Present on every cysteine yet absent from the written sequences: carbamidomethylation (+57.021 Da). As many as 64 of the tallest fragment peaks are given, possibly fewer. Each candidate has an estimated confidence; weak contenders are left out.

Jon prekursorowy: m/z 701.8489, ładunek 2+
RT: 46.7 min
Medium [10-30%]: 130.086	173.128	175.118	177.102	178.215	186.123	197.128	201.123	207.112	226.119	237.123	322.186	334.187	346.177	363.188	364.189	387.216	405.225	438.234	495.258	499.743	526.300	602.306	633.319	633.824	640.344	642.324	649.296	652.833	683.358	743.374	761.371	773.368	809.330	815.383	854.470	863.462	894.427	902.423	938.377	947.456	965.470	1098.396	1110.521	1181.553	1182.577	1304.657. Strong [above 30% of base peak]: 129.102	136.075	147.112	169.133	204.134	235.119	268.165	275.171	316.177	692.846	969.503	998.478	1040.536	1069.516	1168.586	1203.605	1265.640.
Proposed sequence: HPVAPQMFGYAGK
Confidence: near certain, 99%
Mods: none
Theoretical neutral mass: 1401.6863 Da
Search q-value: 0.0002
Source protein: Sterol carrier protein 2 (SCP2, P22307)
Neutral mass: 1401.683 Da
Cleavage: one end was not made by the enzyme
Order not fixed by the main ion series: P5-Q6
Peak identities: 129.102: y(1)-H2O, 130.086: y(1)-NH3, 136.075: Imm-Y, 147.112: y(1), 169.133: internal PV-CO, 186.123: y(2)-H2O, 197.128: internal PV, 204.134: y(2), 226.119: internal PQ, 235.119: b(2), 268.165: internal PVA, 275.171: y(3), 316.177: b(3)-H2O, 334.187: b(3), 387.216: b(4)-H2O, 405.225: b(4), 438.234: y(4), 495.258: y(5), 499.743: y(9)++, 633.319: y(12)++, 633.824: y(12)++ isotope, 642.324: y(6), 692.846: parent-H2O++, 743.374: b(7)-H2O, 761.371: b(7), 773.368: y(7), 947.456: b(9)-H2O, 965.470: b(9), 998.478: y(9), 1069.516: y(10), 1110.521: b(10)-H2O, 1168.586: y(11), 1181.553: b(11)-H2O, 1265.640: y(12)

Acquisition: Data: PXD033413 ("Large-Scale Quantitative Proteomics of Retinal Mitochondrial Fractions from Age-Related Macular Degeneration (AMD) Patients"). Species of origin: Homo sapiens. The sample: material: retinal pigment epithelium, organelle-enriched fraction; clinical group: early AMD (Minnesota Grading System stage 2). Enzyme: trypsin. Acquired on Orbitrap Fusion Lumos.